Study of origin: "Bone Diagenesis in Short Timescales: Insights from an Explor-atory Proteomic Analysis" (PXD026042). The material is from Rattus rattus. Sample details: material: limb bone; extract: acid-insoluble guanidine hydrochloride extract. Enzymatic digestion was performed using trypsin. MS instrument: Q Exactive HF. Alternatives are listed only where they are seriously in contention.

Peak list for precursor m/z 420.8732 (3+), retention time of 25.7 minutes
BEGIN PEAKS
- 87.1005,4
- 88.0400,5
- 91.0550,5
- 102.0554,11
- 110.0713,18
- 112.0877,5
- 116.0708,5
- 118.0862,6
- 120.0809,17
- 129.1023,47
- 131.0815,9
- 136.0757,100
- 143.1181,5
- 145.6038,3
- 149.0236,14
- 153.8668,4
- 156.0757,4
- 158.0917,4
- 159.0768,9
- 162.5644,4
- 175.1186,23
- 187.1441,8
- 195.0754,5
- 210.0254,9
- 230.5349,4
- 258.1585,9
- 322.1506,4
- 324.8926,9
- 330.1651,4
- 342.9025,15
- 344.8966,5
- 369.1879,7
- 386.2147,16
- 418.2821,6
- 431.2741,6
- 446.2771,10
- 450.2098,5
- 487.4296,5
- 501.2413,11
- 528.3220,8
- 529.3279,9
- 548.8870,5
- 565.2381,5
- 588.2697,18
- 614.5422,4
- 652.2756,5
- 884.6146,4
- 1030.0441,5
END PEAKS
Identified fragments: 175.12 is y1, 322.15 is y2, 450.21 is y3, 565.24 is y4, 652.28 is y5, 446.28 is b4, 158.09 is y1-17, 386.21 is y3-64, 501.24 is y4-64, 588.27 is y5-64, 258.16 is b2-18, 418.28 is a4, 88.04 is Imm-D, 112.09 is Imm-R-17, 120.08 is Imm-F, 136.08 is Imm-Y
ID: KFGLYSDQM[Oxidation]R
How sure: almost certain, 99%
Modifications: oxidation on M9
Molecular formula: C55H85N15O17S
Monoisotopic mass: 1259.5969 Da
Precursor error: +0.7 ppm
Explained intensity: 48%
Cleavages seen: 6 of 9
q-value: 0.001
From protein: Apolipoprotein A-I (Apoa1, P04639)
Precursor neutral mass: 1259.598 Da
Residues the ladder does not order: K1-L4